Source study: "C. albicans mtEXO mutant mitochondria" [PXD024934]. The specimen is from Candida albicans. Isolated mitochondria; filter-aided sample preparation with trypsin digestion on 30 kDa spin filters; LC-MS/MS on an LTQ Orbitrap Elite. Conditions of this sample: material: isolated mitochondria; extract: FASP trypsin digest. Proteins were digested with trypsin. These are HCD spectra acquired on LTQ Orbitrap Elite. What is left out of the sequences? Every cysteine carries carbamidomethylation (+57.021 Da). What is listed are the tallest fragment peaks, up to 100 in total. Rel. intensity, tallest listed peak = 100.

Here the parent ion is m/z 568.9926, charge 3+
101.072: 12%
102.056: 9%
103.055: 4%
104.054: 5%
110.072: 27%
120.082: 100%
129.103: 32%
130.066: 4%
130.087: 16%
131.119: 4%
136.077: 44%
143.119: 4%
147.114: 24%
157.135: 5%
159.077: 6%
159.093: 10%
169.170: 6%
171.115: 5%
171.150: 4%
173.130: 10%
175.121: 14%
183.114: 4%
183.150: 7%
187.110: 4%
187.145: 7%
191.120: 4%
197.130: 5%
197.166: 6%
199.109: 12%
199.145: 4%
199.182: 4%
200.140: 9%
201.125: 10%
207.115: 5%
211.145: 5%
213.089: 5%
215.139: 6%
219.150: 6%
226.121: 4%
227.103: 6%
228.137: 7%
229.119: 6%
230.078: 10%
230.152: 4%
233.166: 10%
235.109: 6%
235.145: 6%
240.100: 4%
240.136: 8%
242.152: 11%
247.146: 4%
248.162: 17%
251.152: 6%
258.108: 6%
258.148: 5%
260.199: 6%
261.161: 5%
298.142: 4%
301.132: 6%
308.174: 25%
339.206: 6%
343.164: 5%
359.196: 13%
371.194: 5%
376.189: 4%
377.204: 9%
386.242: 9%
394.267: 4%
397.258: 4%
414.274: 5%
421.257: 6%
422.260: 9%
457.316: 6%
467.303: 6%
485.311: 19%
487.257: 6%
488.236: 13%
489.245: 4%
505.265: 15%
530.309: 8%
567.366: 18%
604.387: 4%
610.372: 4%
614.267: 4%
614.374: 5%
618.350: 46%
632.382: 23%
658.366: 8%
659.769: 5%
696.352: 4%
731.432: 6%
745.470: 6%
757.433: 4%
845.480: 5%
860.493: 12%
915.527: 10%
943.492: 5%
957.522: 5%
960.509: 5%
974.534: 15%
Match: KGTVVFLDNILQETK
Reliability: 99%
Modifications: none | Intensity explained: 60% | Cleavages seen: 11 of 14 | Taxon: Candida albicans
Fragment matches: Q immonium = 101.07 | E immonium = 102.06 | F immonium = 120.08 | y1-H2O = 129.10 | y1-NH3 = 130.09 | y1 = 147.11 | internal-GT = 159.08 | internal-VV-CO = 171.15 | internal-TV-CO = 173.13 | internal-TV-H2O = 183.11 | internal-VV = 199.15 | internal-NI-CO = 200.14 | internal-TV = 201.13 | internal-VF-CO = 219.15 | internal-NI = 228.14 | internal-LD = 229.12 | internal-DN = 230.08 | y2-H2O = 230.15 | internal-FL-CO = 233.17 | internal-QE-H2O = 240.10 | internal-GTV-H2O = 240.14 | internal-LQ = 242.15 | internal-VF = 247.15 | y2 = 248.16 | internal-QE = 258.11 | internal-GTV = 258.15 | internal-FL = 261.16 | internal-LDN = 343.16 | y3-H2O = 359.20 | internal-LQE = 371.19 | internal-FLD = 376.19 | y3 = 377.20 | b4 = 386.24 | a5 = 457.32 | b5-H2O = 467.30 | b5 = 485.31 | y4-H2O = 487.26 | y4-NH3 = 488.24 | y4 = 505.27 | a6 = 604.39 | b6-H2O = 614.37 | y5 = 618.35 | b6 = 632.38 | y6 = 731.43 | b7 = 745.47 | y7 = 845.48 | b8 = 860.49 | y8 = 960.51 | b9 = 974.53